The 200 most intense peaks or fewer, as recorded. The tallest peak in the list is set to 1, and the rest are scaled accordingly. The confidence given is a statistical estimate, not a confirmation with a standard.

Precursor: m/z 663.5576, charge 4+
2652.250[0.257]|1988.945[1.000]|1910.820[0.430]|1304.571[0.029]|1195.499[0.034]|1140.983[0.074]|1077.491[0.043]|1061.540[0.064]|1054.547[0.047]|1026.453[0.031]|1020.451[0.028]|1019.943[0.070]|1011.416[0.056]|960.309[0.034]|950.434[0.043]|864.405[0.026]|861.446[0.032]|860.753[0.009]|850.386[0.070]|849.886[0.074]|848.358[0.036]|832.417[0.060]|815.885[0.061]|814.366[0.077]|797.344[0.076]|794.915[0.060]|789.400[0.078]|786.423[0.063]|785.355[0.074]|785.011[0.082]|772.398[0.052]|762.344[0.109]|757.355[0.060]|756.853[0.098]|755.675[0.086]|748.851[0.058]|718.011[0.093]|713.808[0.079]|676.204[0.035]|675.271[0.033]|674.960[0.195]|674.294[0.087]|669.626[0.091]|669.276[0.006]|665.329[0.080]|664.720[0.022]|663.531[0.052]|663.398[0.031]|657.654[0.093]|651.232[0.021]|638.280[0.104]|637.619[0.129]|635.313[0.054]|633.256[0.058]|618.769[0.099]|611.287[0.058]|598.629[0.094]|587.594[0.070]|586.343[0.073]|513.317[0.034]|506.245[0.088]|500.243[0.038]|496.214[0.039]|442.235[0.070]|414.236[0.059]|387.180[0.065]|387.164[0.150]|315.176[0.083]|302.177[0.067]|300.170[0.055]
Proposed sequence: IWAELQPDADPHGRDEEGGASTSGR (highly likely, 90%)
Mods: none
Bonds covered: 10 of 24
Protein's organism: Chlamydomonas reinhardtii
Peak labels: [(1910.82, "y19"), (637.62, "y19+++"), (756.85, "y15++"), (718.01, "y21+++"), (814.37, "y16++"), (849.89, "y17++"), (850.39, "y17++ isotope"), (1019.94, "y20++"), (442.24, "int(AELQ)"), (757.36, "y15++ isotope"), (611.29, "y12++"), (1011.42, "y20-NH3++"), (300.17, "b2"), (635.31, "y7"), (950.43, "y10"), (500.24, "b4"), (1020.45, "y20++ isotope")]

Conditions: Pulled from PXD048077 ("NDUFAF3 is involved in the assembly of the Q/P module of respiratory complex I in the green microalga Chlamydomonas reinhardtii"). Sample source (organism): Chlamydomonas reinhardtii. Conditions of this sample: material: purified mitochondria; extract: immunoprecipitation eluate. Digestion: trypsin. Data were collected on Q Exactive.